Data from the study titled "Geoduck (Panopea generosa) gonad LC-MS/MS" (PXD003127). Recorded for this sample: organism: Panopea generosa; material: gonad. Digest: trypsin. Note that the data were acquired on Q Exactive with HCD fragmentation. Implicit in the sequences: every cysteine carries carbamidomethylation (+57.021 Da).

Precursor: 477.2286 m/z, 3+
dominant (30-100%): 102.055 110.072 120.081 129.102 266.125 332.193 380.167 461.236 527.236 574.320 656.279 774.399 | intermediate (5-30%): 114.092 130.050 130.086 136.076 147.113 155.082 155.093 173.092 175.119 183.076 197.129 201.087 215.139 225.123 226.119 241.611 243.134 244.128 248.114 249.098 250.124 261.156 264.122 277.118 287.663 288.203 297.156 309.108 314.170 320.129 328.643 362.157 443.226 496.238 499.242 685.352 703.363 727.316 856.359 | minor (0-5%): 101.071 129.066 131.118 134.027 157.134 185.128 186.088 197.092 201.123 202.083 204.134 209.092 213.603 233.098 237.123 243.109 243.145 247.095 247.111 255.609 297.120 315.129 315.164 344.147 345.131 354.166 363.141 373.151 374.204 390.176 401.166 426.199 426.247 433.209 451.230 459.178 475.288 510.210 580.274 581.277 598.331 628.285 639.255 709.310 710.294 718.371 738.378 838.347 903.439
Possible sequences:
1. HQNFEAELEANK: 99%
PTMs: none | Molecular formula: C61H92N18O22 | Error: +0.4 ppm | Bond coverage: 10 of 11 | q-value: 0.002 | Measured neutral mass: 1428.664 Da | Residues the ladder does not order: H1-Q2
Labelled peaks:
101.071,imm Q
102.055,imm E
110.072,imm H
120.081,imm F
129.102,y1-H2O
130.086,y1-NH3
147.113,y1
173.092,internal EA-CO
183.076,internal EA-H2O
186.088,internal AN
201.087,internal EA
215.139,internal EL-CO
225.123,internal EL-H2O
243.109,internal QN
243.134,internal EL
243.145,y2-H2O
244.128,y2-NH3
248.114,b2-H2O
249.098,b2-NH3
255.609,b4-NH3²⁺
261.156,y2
264.122,b4²⁺
266.125,b2
277.118,internal FE
287.663,y5²⁺
297.120,internal EAN-H2O
314.170,internal AEL
315.129,internal EAN
315.164,y3-NH3
320.129,b5-NH3²⁺
328.643,b5²⁺
332.193,y3
362.157,b3-H2O
363.141,b3-NH3
380.167,b3
390.176,internal QNF
443.226,y4-H2O
461.236,y4
499.242,a4
510.210,b4-NH3
527.236,b4
574.320,y5
628.285,a5
639.255,b5-NH3
656.279,b5
685.352,y6-H2O
703.363,y6
709.310,b6-H2O
710.294,b6-NH3
727.316,b6
774.399,y7
838.347,b7-H2O
856.359,b7
903.439,y8